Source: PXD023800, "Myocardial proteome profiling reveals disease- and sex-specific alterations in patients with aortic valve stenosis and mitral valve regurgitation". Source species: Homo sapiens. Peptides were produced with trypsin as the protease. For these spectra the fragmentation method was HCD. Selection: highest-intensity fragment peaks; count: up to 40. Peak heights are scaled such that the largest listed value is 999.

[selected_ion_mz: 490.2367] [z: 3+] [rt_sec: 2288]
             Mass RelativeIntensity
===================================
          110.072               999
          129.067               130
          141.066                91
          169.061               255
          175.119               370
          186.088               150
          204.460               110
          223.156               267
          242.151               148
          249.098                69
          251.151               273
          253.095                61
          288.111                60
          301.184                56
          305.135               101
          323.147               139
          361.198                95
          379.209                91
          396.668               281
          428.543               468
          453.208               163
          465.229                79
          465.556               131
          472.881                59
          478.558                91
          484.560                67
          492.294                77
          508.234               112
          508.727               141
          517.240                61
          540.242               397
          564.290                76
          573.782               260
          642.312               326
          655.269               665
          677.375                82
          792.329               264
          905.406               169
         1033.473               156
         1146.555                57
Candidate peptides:
1) GQHLQLHDSYDR [confident]
Mods: none; Molecular formula: C62H93N21O21; Mass error: +1.9 ppm; Intensity explained: 88%; Bonds covered: 9 of 11; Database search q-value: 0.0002; Precursor neutral mass: 1467.688 Da
Peak identities:
- y1, 175.12
- y3, 453.21
- y4, 540.24
- y5, 655.27
- y6, 792.33
- y6++, 396.67
- y7, 905.41
- y8, 1033.47
- y8++, 517.24
- y9, 1146.56
- y9++, 573.78
- y10++, 642.31
- y10+++, 428.54
- b2, 186.09
- b3, 323.15
- b5, 564.29
- b6, 677.38
- b8++, 465.23
- y8-H2O++, 508.23
- y8-NH3++, 508.73
- b2-NH3, 169.06
- b3-H2O, 305.14
- prec-NH3+++, 484.56
- int HL-CO, 223.16
- int LQ, 242.15
- int HL, 251.15
- int HD, 253.10
- int QHL, 379.21
- int HLQL, 492.29
- immonium H, 110.07